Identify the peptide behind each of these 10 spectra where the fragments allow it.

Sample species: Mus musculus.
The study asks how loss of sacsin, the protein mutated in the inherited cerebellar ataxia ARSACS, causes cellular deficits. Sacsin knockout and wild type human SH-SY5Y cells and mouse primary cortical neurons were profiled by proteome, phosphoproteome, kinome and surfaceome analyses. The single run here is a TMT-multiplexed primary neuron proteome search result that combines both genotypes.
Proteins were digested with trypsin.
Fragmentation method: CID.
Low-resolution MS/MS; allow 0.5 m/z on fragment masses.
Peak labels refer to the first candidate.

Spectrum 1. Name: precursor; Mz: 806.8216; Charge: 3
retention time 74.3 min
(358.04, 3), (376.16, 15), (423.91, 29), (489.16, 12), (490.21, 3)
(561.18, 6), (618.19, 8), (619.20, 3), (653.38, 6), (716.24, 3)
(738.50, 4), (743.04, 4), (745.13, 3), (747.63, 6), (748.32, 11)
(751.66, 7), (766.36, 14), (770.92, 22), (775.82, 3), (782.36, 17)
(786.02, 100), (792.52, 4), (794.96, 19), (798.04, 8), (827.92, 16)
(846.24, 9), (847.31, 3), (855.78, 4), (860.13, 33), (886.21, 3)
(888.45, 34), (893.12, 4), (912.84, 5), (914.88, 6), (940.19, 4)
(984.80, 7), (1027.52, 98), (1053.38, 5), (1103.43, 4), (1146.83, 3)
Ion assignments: 376.16 -> y1 +K[TMT6plex], 766.36 -> b5, 751.66 -> b12^2+, 748.32 -> b5-H2O
Putative peptide: [TMT6plex]-GLRPLELPVTPVIEQGNK[TMT6plex]
ID confidence: 60%

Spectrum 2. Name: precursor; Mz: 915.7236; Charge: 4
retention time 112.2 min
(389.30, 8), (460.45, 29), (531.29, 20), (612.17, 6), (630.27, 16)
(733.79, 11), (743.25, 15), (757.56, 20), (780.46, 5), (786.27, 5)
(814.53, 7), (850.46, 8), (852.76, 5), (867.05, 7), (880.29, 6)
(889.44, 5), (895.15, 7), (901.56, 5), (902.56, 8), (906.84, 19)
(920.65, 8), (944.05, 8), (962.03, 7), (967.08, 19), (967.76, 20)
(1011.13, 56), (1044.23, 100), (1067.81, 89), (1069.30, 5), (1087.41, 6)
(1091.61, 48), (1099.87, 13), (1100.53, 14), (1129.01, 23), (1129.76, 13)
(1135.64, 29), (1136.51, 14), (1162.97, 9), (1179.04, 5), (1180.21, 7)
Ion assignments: 389.30 -> y3 +LTR, 460.45 -> y4 +A, 531.29 -> y5 +A, 630.27 -> y6 +V, 743.25 -> y7 +L, 814.53 -> y8 +A, 901.56 -> y9 +S, 962.03 -> b17^2+, 1100.53 -> b19^2+ +YL, 1135.64 -> b20^2+ +A, 1179.04 -> b21^2+ +S
Putative peptide: [TMT6plex]-AQAALDSVSGLEQGHTQYLASSEDASALVAALTR
ID confidence: 90%
Mods: a TMT 6/10/11-plex tag on the N-terminus | Precursor error: +0.3 ppm | Share of listed intensity explained: 22% | Source protein: Huntingtin-interacting protein 1-related protein (Hip1r, Q9JKY5) | Protein positions: 661-694 | Order not shown by the fragments: A1-Q17, Y18-L19, S22-A25, L32-R34

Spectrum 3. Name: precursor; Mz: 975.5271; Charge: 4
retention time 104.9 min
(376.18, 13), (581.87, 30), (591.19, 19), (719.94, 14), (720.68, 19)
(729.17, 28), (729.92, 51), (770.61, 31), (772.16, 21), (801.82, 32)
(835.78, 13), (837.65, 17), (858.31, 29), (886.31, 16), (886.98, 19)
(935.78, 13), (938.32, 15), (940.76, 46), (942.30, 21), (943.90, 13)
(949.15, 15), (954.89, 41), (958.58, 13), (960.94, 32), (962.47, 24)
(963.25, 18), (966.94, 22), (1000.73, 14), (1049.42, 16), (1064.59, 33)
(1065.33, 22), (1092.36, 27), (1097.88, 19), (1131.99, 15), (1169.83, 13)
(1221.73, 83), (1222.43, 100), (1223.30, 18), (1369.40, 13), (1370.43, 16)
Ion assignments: 376.18 -> y1 +K[TMT6plex], 591.19 -> y3 +TN, 1065.33 -> y9, 581.87 -> y10^2+ +P, 835.78 -> y15^2+, 886.98 -> y16^2+ +T, 935.78 -> y17^2+ +V, 1049.42 -> y19^2+ +VQ, 772.16 -> b5, 719.94 -> b11^2+, 1064.59 -> b17^2+, 1221.73 -> b20^2+ +TNV, 1369.40 -> b23^2+ +PVV
Putative peptide: [TMT6plex]-VEGAWPLIDNNYLSVQVTNVPVVPGSSATATNK[TMT6plex]
ID confidence: 90%
Mods: a TMT 6/10/11-plex tag on the N-terminus and a TMT 6/10/11-plex tag on K33 | Precursor error: -2.3 ppm | Share of listed intensity explained: 31% | Source protein: Repulsive guidance molecule B (Rgmb, Q7TQ33) | Protein positions: 186-218 | Order not shown by the fragments: V1-W5, P6-N11, Y12-S14, V15-Q16, N19-V20, P21-V23, G25-A30, T31-N32

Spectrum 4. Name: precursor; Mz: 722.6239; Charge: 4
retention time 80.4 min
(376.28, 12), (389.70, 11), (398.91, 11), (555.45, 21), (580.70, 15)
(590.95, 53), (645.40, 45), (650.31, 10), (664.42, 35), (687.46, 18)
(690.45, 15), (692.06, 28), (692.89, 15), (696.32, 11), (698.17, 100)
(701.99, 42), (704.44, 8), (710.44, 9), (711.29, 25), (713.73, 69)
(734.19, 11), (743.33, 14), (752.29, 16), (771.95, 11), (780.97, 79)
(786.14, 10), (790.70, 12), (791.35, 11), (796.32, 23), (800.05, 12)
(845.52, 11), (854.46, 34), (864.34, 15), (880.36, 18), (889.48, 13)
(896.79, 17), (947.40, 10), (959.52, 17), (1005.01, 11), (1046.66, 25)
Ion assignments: 376.28 -> y1 +K[TMT6plex], 645.40 -> y10^2+, 701.99 -> y11^2+ +I, 752.29 -> y12^2+ +T, 780.97 -> y13^2+ +G, 854.46 -> y14^2+ +F, 947.40 -> y16^2+ +DA, 1046.66 -> y18^2+ +PT, 698.17 -> y18^3+, 796.32 -> b5, 398.91 -> b5^2+, 555.45 -> b8^2+ +PTD, 590.95 -> b9^2+ +A, 664.42 -> b10^2+ +F, 800.05 -> b13^2+ +GTI, 864.34 -> b14^2+ +E, 696.32 -> y4-H2O
Putative peptide: [TMT6plex]-HTQLSPTDAFGTIEFQGGGHSNK[TMT6plex]
ID confidence: 90%
Mods: a TMT 6/10/11-plex tag on the N-terminus and a TMT 6/10/11-plex tag on K23 | Precursor error: -0.0 ppm | Share of listed intensity explained: 59% | Source protein: Transient receptor potential cation channel subfamily M member 3 (Trpm3, J9SQF3) | Protein positions: 130-152 | Order not shown by the fragments: H1-S5, P6-T7, F15-N22

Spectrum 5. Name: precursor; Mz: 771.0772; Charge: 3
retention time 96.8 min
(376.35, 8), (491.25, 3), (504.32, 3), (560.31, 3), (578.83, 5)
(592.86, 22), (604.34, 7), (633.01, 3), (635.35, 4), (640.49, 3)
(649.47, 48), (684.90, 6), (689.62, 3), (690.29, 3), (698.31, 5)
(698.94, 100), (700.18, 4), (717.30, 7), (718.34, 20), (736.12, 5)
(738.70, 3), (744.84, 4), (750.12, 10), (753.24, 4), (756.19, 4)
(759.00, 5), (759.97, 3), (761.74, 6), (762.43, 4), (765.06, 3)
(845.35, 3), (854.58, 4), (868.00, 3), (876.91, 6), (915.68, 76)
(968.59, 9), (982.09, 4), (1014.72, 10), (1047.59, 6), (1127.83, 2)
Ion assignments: 376.35 -> y1 +K[TMT6plex], 491.25 -> y2 +D, 604.34 -> y3 +L, 915.68 -> y6 +PTI, 1014.72 -> y7 +V, 1127.83 -> y8 +L, 633.01 -> y9^2+ +H, 1047.59 -> b8, 592.86 -> b9^2+ +H, 649.47 -> b10^2+ +L, 698.94 -> b11^2+ +V, 854.58 -> b14^2+ +PTI, 968.59 -> b16^2+ +LD
Putative peptide: [TMT6plex]-DDNGEATDHLVPTILDK[TMT6plex]
ID confidence: 99%
Mods: a TMT 6/10/11-plex tag on the N-terminus and a TMT 6/10/11-plex tag on K17 | Precursor error: -0.5 ppm | Share of listed intensity explained: 69% | Source protein: Glycoprotein endo-alpha-1,2-mannosidase (Manea, Q6NXH2) | Protein positions: 195-211 | Order not shown by the fragments: D1-D8, P12-I14

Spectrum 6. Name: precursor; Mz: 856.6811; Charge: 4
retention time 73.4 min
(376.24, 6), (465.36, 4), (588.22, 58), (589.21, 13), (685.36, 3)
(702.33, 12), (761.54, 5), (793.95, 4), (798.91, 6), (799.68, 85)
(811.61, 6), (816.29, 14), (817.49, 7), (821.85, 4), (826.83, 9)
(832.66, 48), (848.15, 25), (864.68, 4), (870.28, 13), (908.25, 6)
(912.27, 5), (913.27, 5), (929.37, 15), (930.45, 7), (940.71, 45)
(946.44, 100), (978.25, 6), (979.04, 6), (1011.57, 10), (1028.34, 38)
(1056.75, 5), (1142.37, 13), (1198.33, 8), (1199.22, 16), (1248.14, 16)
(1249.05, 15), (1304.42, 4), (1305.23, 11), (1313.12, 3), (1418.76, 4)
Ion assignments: 376.24 -> y1 +K[TMT6plex], 588.22 -> y3 +PD, 702.33 -> y4 +N, 816.29 -> y5 +N, 929.37 -> y6 +I, 465.36 -> y6^2+, 1142.37 -> b19^2+, 1198.33 -> b20^2+ +L, 1248.14 -> b21^2+ +V, 1304.42 -> b22^2+ +I, 1028.34 -> y7 or b16^2+, 817.49 -> y5 M+1, 930.45 -> y6 M+1
Putative peptide: [TMT6plex]-MNNGDVDLTNDRYSMVGGNLVINNPDK[TMT6plex]
ID confidence: 99%
Mods: a TMT 6/10/11-plex tag on the N-terminus and a TMT 6/10/11-plex tag on K27 | Precursor error: -0.3 ppm | Share of listed intensity explained: 30% | Source protein: Contactin-1 (Cntn1, P12960) | Protein positions: 79-105 | Order not shown by the fragments: M1-N19, P25-D26

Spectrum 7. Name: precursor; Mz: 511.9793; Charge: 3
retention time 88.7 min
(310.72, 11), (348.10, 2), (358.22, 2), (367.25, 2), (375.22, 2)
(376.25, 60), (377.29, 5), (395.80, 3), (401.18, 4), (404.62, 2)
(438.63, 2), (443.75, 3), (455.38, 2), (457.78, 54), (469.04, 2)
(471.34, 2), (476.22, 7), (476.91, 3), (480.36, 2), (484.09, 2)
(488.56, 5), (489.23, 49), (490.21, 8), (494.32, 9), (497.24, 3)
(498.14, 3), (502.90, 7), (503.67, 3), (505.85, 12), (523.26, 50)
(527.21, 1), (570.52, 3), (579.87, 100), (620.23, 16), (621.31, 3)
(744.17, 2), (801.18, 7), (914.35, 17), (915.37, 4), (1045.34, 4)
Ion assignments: 376.25 -> y1 +K[TMT6plex], 489.23 -> y2 +I, 620.23 -> y3 +M, 310.72 -> y3^2+, 395.80 -> y5^2+ +GL, 488.56 -> y6^2+ +W, 801.18 -> b5, 401.18 -> b5^2+, 914.35 -> b6 +L, 457.78 -> b6^2+, 1045.34 -> b7 +M, 523.26 -> b7^2+, 579.87 -> b8^2+ +I, 471.34 -> y2-H2O, 505.85 -> precursor-H2O^3+, 377.29 -> y1 M+1, 490.21 -> y2 M+1, 621.31 -> y3 M+1, 915.37 -> b6 M+1
Putative peptide: [TMT6plex]-QSLWGLMIK[TMT6plex]
ID confidence: 99%
Mods: a TMT 6/10/11-plex tag on the N-terminus and a TMT 6/10/11-plex tag on K9 | Precursor error: +0.4 ppm | Share of listed intensity explained: 87% | Source protein: Translation initiation factor eIF2B subunit epsilon (Eif2b5, Q8CHW4) | Protein positions: 508-516 | Order not shown by the fragments: Q1-L3

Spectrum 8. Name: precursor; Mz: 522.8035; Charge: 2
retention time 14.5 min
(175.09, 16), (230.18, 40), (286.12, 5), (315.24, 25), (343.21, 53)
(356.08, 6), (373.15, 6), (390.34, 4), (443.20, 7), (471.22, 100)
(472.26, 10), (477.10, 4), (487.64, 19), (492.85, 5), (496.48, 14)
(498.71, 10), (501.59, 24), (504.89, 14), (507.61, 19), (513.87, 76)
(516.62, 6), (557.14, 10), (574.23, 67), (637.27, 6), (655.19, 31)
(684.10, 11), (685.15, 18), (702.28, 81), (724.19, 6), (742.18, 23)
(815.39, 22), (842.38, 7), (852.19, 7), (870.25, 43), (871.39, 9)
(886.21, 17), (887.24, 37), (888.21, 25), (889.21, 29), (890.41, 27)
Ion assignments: 175.09 -> y1 +R, 477.10 -> y4 +SSQ, 574.23 -> y5 +P, 702.28 -> y6 +Q, 343.21 -> b1 +[TMT6plex]-I, 471.22 -> b2 +Q, 655.19 -> b4 +PS, 286.12 -> y2-NH3, 373.15 -> y3-NH3, 230.18 -> y4-H2O^2+, 557.14 -> y5-NH3, 637.27 -> b4-H2O, 315.24 -> a1, 443.20 -> a2, 842.38 -> a6, 513.87 -> precursor-H2O^2+, 472.26 -> b2 M+1
Putative peptide: [TMT6plex]-IQPSSQR
ID confidence: 99%
Mods: a TMT 6/10/11-plex tag on the N-terminus | Precursor error: -0.2 ppm | Share of listed intensity explained: 58% | Source protein: Pleckstrin homology domain-containing family O member 1 (Plekho1, Q9JIY0) | Protein positions: 229-235 | Order not shown by the fragments: S5-Q6

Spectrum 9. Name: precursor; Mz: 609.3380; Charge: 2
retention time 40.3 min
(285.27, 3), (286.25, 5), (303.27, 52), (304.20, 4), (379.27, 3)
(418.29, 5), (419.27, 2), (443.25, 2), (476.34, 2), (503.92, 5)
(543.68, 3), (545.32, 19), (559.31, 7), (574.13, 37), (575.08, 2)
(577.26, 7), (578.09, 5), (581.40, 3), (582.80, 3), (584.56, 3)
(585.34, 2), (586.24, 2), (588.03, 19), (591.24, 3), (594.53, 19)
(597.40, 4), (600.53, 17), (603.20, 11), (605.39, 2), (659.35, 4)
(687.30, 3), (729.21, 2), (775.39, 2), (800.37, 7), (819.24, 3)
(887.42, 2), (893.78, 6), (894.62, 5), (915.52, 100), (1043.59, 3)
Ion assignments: 418.29 -> y3 +DQR, 659.35 -> y5 +QL, 887.42 -> y7 +VE, 559.31 -> b3 +[TMT6plex]-TVE, 687.30 -> b4 +Q, 800.37 -> b5 +L, 915.52 -> b6 +D, 1043.59 -> b7 +Q, 285.27 -> y2-H2O, 286.25 -> y2-NH3, 303.27 -> a1 or y2, 600.53 -> precursor-H2O^2+
Putative peptide: [TMT6plex]-TVEQLDQR
ID confidence: 99%
Mods: a TMT 6/10/11-plex tag on the N-terminus | Precursor error: -0.0 ppm | Share of listed intensity explained: 54% | Source protein: Probable ATP-dependent RNA helicase DDX49 (Ddx49, Q4FZF3) | Protein positions: 215-222 | Order not shown by the fragments: V2-E3

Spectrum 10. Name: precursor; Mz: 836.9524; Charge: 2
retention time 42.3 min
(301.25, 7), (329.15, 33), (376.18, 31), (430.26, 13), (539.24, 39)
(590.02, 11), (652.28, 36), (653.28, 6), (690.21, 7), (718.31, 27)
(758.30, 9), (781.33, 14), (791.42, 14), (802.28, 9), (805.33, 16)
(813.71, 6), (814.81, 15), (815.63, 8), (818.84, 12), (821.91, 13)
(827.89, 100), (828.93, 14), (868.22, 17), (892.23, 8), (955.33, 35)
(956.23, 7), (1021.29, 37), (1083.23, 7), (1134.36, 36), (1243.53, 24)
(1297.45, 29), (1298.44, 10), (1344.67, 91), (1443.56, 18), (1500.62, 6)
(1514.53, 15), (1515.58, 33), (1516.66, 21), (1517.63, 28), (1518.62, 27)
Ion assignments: 376.18 -> y1 +K[TMT6plex], 539.24 -> y2 +Y, 652.28 -> y3 +L, 781.33 -> y4 +E, 868.22 -> y5 +S, 955.33 -> y6 +S, 1243.53 -> y8 +C[Carbamidomethyl]Q, 1344.67 -> y9 +T, 329.15 -> b1 +[TMT6plex]-V, 430.26 -> b2 +T, 718.31 -> b4 +C[Carbamidomethyl]Q, 805.33 -> b5 +S, 892.23 -> b6 +S, 1021.29 -> b7 +E, 1134.36 -> b8 +L, 1297.45 -> b9 +Y, 301.25 -> a1, 690.21 -> a4, 827.89 -> precursor-H2O^2+, 653.28 -> y3 M+1, 956.23 -> y6 M+1, 1298.44 -> b9 M+1
Putative peptide: [TMT6plex]-VTC[Carbamidomethyl]QSSELYK[TMT6plex]
ID confidence: 99%
Mods: a TMT 6/10/11-plex tag on the N-terminus, carbamidomethylation on C3 and a TMT 6/10/11-plex tag on K10 | Precursor error: -0.3 ppm | Share of listed intensity explained: 70% | Source protein: Alpha-1,6-mannosylglycoprotein 6-beta-N-acetylglucosaminyltransferase A (Mgat5, Q8R4G6) | Protein positions: 678-687 | Order not shown by the fragments: C3-Q4